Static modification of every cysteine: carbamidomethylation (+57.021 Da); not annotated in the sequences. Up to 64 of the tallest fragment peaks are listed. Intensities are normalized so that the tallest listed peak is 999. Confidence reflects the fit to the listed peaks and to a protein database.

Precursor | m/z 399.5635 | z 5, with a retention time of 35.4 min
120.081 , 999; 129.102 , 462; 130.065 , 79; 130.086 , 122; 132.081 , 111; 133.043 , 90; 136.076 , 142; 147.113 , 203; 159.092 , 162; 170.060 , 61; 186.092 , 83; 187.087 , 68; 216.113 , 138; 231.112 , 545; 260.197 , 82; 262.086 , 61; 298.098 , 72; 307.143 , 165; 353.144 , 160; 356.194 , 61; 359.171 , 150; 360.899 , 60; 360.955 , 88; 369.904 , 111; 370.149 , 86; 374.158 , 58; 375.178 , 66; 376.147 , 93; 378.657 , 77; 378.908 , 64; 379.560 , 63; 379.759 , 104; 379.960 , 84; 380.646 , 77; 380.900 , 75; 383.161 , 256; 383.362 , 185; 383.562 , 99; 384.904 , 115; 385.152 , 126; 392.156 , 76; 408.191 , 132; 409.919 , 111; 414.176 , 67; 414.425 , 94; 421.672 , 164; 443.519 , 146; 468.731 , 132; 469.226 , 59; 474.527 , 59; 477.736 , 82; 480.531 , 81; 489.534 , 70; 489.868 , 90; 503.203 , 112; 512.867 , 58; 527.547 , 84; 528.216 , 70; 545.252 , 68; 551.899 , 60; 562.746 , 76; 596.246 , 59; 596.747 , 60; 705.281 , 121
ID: EFM(+15.99)NQHWYHCHTCK
How sure: 0.99
Formula: C86H116N26O24S3
Precursor mass error: -0.3 ppm
Share of listed intensity explained: 42%
Bonds covered: 9 of 13
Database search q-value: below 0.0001
Protein match: Protein purity of essence (LOC113494523, A0A7E5VK81)
Location: 1750-1763
Measured neutral mass: 1992.781 Da
Annotation: y1 at 147.113, y2 at 307.143, y3 at 408.191, y4 at 545.252, y5 at 705.281, y5(2+) at 353.144, y6(2+) at 421.672, y7(2+) at 503.203, y8(2+) at 596.246, y9(3+) at 443.519, y1-H2O at 129.102, y1-NH3 at 130.086, F immonium at 120.081, C(cam) immonium at 133.043, Y immonium at 136.076, W immonium at 159.092, y8(2+) 13C at 596.747

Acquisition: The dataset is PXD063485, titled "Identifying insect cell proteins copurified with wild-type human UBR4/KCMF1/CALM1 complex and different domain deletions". Source organism: Trichoplusia ni. Sample details: strain: High Five cells; material: purified recombinant human UBR4/KCMF1/CALM1 complex with copurified insect proteins; extract: HisTrap affinity and size-exclusion purification. The proteins had been digested by trypsin. Fragmentation: HCD; instrument: Orbitrap Exploris 480.